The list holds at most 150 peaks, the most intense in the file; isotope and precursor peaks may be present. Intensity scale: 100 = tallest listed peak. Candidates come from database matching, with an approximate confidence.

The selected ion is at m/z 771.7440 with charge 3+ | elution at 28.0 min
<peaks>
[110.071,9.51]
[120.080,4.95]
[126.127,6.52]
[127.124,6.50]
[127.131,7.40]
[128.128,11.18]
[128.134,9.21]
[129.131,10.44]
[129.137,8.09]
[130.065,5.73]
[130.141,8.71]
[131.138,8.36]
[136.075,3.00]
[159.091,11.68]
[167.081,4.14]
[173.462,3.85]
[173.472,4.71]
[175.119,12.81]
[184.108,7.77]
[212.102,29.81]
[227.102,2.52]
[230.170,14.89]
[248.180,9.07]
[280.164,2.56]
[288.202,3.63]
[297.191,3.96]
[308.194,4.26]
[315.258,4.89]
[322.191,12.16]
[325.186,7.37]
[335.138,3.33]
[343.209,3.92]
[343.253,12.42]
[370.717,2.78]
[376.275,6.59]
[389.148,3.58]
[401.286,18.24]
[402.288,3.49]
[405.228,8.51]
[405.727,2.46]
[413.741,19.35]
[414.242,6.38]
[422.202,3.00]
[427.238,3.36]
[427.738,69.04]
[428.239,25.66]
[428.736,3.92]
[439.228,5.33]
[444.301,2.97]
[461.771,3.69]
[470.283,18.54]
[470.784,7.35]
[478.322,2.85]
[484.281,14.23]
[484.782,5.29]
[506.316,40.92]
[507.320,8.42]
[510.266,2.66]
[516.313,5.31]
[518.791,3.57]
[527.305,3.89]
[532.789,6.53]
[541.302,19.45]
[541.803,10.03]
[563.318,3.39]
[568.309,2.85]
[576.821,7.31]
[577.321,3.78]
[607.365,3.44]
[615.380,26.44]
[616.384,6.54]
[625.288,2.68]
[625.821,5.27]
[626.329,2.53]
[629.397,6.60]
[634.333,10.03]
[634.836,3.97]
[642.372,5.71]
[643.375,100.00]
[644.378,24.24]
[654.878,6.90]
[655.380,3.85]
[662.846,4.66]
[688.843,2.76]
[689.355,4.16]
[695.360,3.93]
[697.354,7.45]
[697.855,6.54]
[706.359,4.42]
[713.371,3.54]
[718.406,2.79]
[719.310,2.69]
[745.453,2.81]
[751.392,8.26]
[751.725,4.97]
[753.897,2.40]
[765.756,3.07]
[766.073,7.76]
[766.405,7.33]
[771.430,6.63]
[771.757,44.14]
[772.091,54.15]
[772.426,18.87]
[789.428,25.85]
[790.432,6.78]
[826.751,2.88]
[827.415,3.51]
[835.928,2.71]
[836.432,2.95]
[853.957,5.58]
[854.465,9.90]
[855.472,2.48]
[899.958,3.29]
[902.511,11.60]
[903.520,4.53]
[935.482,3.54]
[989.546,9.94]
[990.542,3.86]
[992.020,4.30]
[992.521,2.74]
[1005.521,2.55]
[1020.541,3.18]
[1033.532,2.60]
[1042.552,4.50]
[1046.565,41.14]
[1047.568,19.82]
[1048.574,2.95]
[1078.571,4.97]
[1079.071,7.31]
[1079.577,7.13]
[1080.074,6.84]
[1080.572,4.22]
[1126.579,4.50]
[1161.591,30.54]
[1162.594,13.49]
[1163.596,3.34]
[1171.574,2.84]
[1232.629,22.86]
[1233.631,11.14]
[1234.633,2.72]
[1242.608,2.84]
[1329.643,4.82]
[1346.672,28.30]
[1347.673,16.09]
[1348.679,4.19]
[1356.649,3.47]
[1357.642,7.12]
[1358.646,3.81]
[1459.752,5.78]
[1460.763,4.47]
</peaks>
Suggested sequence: [+229.1629]-IYHPNINAN[+0.9840]GSIC[+57.0215]LDILR (confident, 99%)
Mods: a TMT 6/10/11-plex tag on the N-terminus, deamidation on N9 and carbamidomethylation on C13
Theoretical neutral mass: 2312.2150 Da
Matched intensity: 69%
Bond coverage: 17 of 17
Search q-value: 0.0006
Identified fragments: 643.375: b3, 427.738: b5++, 1046.565: y9, 506.316: b2, 1161.591: y10, 212.102: int(PN), 1346.672: y12, 615.380: a3, 789.428: y6, 428.239: b5++ 13C, 644.378: b3 13C, 1232.629: y11, 1047.568: y9 13C, 541.302: b7++, 401.286: y3, 1347.673: y12 13C, 230.170: tag ion, 484.281: b6++, 1162.594: y10 13C, 175.119: y1, 343.253: b1, 322.191: b3++, 902.511: y7, 128.128: tag reporter, 1233.631: y11 13C, 129.131: tag reporter, 541.803: b7++ 13C, 634.333: b9++, 989.546: y8, 854.465: b5, 110.071: imm H, 128.134: tag reporter, 130.141: tag reporter, 507.320: b2 13C, 131.138: tag reporter, 129.137: tag reporter, 184.108: int(PN-CO), 766.073: parent-NH3+++, 697.354: b11-H2O++, 127.131: tag reporter, 325.186: int(PNI), 766.405: parent-NH3+++ 13C, 576.821: b8++, 790.432: y6 13C, 629.397: y5, 616.384: a3 13C, 697.855: b11-H2O++ 13C, 532.789: b7-NH3++, 126.127: tag reporter, 127.124: tag reporter, 1459.752: y13, 439.228: int(PNIN), 516.313: y4, 484.782: b6++ 13C, 625.821: b9-NH3++, 315.258: a1, 1329.643: y12-NH3, 662.846: b10++, 903.520: y7 13C, 1460.763: y13 13C, 706.359: b11++, 1348.679: y12 13C2, 634.836: b9++ 13C, 428.736: b5++ 13C2, 990.542: y8 13C, 577.321: b8++ 13C, 288.202: y2, 389.148: int(C[+57.0215]LD), 827.415: y15-NH3++, 402.288: y3 13C, 1163.596: y10 13C2, 136.075: imm Y, 836.432: y15++ 13C, 1048.574: y9 13C2, 478.322: a2, 568.309: b8-NH3++, 370.717: b4++, 1234.633: y11 13C2, 835.928: y15++, 625.288: int(PNINAN[+0.9840]), 510.266: int(PNINA), 855.472: b5 13C, 753.897: b12-H2O++

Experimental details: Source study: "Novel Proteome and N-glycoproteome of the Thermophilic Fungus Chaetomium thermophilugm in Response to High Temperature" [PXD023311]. The sample under study is from Thermochaetoides thermophila. The study asks how the thermophilic fungus Chaetomium thermophilum adapts to high temperature. Mycelia grown for 3 days at the minimum, optimum and maximum growth temperatures (30, 50 and 55 °C) were compared by TMT-labelled quantitative proteomics and HILIC-enriched N-glycoproteomics. Conditions of this sample: strain: CGMCC 3.17990; material: mycelium; medium: CCM medium; time: 3 days growth; temperature: 30, 50 and 55 °C mixed in one TMT set; fraction: 13. Proteins were subjected to digestion with trypsin. Mass spectrometer Q Exactive Plus, fragmentation HCD.